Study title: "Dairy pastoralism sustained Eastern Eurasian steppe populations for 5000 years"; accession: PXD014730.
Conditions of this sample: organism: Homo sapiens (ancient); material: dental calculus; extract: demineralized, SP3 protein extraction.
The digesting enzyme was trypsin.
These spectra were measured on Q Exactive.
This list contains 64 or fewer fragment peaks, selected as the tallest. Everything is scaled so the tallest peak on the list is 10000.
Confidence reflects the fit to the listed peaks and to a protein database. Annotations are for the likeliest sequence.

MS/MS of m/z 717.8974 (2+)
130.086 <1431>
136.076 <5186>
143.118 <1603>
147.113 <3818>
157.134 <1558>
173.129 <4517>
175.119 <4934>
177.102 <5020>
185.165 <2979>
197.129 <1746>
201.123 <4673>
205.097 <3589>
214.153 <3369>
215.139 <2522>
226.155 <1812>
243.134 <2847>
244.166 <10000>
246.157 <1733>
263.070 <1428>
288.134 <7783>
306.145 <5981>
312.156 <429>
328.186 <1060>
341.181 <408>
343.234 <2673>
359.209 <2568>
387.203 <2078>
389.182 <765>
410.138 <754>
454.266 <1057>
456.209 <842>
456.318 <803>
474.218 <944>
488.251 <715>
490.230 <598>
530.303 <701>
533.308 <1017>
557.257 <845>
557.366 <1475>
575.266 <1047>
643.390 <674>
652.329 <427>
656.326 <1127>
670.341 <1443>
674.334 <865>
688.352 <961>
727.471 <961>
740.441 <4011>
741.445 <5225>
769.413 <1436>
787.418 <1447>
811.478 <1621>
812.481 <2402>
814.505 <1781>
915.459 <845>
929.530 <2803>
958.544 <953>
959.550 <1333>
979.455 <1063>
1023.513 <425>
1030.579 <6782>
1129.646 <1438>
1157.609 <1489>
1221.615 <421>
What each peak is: y1 +K 147.113, y2 +P 244.166, y3 +V 343.234, y4 +I 456.318, y5 +T 557.366, y7 +GI 727.471, y8 +S 814.505, y9 +D 929.530, y10 +T 1030.579, y11 +V 1129.646, b2 +GF 205.097, b3 +T 306.145, y1-NH3 130.086, y2-H2O 226.155, b3-H2O 288.134, b4-H2O 387.203, b5-H2O 488.251, a2 177.102, int(TV-CO) 173.129, int(VP) 197.129, int(TV) 201.123, int(IT) 215.139
Top candidate: GFTVTDSGITIVPK (almost certain, 99%)
Modified residues: none | Calculated monoisotopic mass: 1433.7766 Da | Error: +2.5 ppm | Share of listed intensity explained: 53% | Measured neutral mass: 1433.780 Da | Residues the ladder does not order: G1-F2, G8-I9